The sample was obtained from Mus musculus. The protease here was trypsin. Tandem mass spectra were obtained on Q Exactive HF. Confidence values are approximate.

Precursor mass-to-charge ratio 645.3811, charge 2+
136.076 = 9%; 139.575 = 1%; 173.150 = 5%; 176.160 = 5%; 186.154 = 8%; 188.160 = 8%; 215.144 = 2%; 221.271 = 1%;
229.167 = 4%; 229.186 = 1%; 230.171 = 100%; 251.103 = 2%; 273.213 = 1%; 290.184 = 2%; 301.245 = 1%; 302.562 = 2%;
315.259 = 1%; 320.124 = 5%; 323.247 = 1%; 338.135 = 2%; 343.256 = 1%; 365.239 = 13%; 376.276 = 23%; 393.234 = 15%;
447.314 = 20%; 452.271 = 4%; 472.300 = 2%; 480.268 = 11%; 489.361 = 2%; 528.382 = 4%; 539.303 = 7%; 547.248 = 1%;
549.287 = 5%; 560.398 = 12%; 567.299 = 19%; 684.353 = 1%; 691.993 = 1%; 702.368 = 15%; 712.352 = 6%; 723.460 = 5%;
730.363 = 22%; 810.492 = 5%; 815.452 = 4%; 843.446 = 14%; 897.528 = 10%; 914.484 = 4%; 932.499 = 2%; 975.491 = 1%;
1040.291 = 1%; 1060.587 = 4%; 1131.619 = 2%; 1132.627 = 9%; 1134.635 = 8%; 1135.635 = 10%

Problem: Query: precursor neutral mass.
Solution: Computed: 1288.748 Da. Method: (m/z − 1.00728) × 2.

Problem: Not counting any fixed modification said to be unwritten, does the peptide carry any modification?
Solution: Reportable modification: yes; a TMT 6/10/11-plex tag on the N-terminus and a TMT 6/10/11-plex tag on K7.

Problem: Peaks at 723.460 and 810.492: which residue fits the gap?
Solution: Here the gap is 87.032, a match for serine (S) with its residue mass of 87.032.

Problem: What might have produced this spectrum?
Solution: [TMT6plex]-YSSYLAK[TMT6plex] (firm)

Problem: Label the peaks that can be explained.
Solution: imm Y 136.076; intact tag 230.171; int SY 251.103; int SSY-H2O 320.124; int SSY 338.135; a1 365.239; y1 376.276; b1 393.234; y2 447.314; a2 452.271; b2 480.268; a3 539.303; b3-H2O 549.287; y3 560.398; b3 567.299; a4 702.368; b4-H2O 712.352; y4 723.460; b4 730.363; y5 810.492; a5 815.452; b5 843.446; y6 897.528; b6 914.484

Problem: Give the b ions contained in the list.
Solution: b1, b2, b3, b4, b5 and b6.

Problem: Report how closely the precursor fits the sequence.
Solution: Theoretical m/z 645.3789; mass error +3.4 ppm.

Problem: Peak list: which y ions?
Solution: y1, y2, y3, y4, y5 and y6.